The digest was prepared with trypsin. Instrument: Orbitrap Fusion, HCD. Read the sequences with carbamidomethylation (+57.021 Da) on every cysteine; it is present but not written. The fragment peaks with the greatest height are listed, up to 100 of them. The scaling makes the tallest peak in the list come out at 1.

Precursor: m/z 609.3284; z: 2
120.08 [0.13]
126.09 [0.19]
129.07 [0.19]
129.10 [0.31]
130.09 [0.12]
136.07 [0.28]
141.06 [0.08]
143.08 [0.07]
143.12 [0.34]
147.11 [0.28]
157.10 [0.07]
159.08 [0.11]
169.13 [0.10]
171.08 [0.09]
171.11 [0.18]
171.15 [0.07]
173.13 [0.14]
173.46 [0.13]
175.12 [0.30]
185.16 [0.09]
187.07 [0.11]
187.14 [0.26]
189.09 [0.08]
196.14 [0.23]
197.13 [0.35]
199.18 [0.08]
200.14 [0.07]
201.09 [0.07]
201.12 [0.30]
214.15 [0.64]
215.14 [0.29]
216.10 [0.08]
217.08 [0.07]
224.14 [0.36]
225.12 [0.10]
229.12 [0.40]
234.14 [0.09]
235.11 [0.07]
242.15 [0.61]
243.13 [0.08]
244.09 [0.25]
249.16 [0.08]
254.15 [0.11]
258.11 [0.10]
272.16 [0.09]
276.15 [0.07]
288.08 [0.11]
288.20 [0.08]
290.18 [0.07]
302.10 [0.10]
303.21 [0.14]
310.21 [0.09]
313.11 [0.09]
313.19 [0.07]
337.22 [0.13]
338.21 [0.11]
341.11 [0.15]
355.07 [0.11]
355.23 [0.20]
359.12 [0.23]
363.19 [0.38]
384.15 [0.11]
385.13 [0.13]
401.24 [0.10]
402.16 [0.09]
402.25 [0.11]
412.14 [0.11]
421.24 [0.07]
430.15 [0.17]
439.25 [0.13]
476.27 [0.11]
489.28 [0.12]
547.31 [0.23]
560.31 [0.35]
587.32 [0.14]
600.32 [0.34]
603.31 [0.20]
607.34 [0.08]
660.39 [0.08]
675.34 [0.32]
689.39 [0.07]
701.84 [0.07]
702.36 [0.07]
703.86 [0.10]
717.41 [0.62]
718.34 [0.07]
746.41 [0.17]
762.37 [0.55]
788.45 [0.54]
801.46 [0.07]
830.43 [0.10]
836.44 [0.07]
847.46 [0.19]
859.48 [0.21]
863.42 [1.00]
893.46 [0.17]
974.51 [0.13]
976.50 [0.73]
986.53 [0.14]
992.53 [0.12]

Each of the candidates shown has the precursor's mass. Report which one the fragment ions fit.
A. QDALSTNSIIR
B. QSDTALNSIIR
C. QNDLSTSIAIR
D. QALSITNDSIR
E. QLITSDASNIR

Chosen: E (QLITSDASNIR). Matches among the b and y ions: 3 for A, 3 for B, 2 for C, 3 for D and 11 for E.

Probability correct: 0.99
Identified fragments:
175.12 y1
288.20 y2
402.25 y3
489.28 y4
560.31 y5
675.34 y6
762.37 y7
863.42 y8
976.50 y9
242.15 b2
355.23 b3
224.14 b2-H2O
225.12 b2-NH3
337.22 b3-H2O
338.21 b3-NH3
439.25 b4-NH3
214.15 a2
600.32 p-H2O++